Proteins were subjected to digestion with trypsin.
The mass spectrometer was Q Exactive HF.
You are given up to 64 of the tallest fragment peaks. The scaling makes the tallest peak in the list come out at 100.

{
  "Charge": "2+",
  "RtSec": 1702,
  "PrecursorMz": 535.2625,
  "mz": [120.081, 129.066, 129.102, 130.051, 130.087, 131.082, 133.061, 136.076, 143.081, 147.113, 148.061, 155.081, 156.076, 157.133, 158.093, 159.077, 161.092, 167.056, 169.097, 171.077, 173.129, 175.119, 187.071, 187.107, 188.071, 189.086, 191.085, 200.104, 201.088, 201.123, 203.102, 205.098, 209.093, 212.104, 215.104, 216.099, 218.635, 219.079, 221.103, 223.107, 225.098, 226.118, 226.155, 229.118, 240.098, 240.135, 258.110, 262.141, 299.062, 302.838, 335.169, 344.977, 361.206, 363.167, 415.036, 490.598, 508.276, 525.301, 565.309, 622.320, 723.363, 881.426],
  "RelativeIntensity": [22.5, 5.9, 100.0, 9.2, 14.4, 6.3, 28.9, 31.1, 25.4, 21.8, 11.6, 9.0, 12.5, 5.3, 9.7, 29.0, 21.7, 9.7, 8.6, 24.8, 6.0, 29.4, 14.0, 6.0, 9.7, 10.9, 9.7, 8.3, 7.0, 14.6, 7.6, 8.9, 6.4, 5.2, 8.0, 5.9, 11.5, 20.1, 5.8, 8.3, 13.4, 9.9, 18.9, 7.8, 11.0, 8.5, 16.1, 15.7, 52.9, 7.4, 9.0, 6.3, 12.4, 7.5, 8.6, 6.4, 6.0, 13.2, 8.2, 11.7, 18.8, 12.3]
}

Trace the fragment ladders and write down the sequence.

At charge 2+, a precursor m/z of 535.2625 gives a neutral mass of 1068.510 Da.

y-ion series, C-terminus onward, starting at 19.018 (water plus a proton):
y1 147.113: +128.095 = K
y2 262.141: +115.028 = D
y3 361.206: +99.065 = V
y4 508.276: +147.070 = F
y5 565.309: +57.033 = G
y6 622.320: +57.011 = G
y7 723.363: +101.043 = T
y9 881.426: +158.063 = a gap consistent with A + S, or G + T
Delta (MH+ - last y): 188.09 = a gap consistent with S + T

These singly charged ions give only part of the sequence: <188.09><158.063>TGGFVDK.

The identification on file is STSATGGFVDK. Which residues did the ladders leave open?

- ST: calculated 188.080, observed 188.09
- SA: calculated 158.069, observed 158.063
The whole peptide comes to 1068.509 Da, against 1068.510 measured.

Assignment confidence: 0.99
Peak labels:
| m/z | ion |
|---|---|
| 120.081 | imm. F |
| 129.102 | y1-H2O |
| 130.087 | y1-NH3 |
| 147.113 | y1 |
| 161.092 | a2 |
| 171.077 | b2-H2O |
| 189.086 | b2 |
| 216.099 | internal-TGG |
| 258.110 | b3-H2O |
| 262.141 | y2 |
| 361.206 | y3 |
| 363.167 | internal-TGGF |
| 508.276 | y4 |
| 565.309 | y5 |
| 622.320 | y6 |
| 723.363 | y7 |
| 881.426 | y9 |